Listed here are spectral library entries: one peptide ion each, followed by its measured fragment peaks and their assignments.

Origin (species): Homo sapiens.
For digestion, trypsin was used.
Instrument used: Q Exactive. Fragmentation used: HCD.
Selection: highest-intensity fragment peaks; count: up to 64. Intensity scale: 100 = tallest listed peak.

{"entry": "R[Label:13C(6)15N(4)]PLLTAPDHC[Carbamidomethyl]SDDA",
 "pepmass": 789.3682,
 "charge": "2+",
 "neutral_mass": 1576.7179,
 "peakList": [[101.1075,4],[110.0714,100,"H immonium"],[129.1021,71],[130.0861,7],[133.0426,15,"C(cam) immonium"],[137.1161,23],[145.0604,4],[147.1130,20],[155.1267,12],[167.1162,13],[169.1327,8],[175.1190,10],[185.0915,7],[185.1271,8],[201.1238,4],[211.1438,4],[226.1573,10],[239.1136,4],[240.1700,4],[244.1648,47],[248.0684,9],[282.1801,7],[314.2075,8],[357.2135,9],[363.0959,8,"int(C[Carbamidomethyl]SD)"],[426.1983,8],[478.1217,9,"int(C[Carbamidomethyl]SDD)"],[492.2863,26],[492.7789,10],[506.2813,25,"b9++"],[514.7956,16],[522.2641,11],[530.2720,7],[540.7937,7],[572.3019,22],[584.3085,4],[584.7917,7],[586.2950,22,"b10++"],[591.3837,8,"b5+"],[598.3517,4],[615.1770,4],[628.2961,10],[634.4257,14,"a6+"],[654.4359,8],[662.4227,30,"b6+"],[678.3179,9,"b12-H2O++"],[687.3259,19,"b12++"],[704.2257,7,"y6+"],[736.3326,8,"b13-NH3++"],[744.8370,28,"b13++"],[771.4523,4],[780.3636,11,"parent-H2O++"],[792.4251,10],[851.3775,4],[856.4698,11],[863.4665,11],[874.5012,68,"b8+"],[916.3030,8,"y8+"],[998.5645,17],[999.5488,7],[1011.5570,26,"b9+"],[1034.4812,4],[1035.4758,29],[1350.6759,8]]}
P(correct): 99%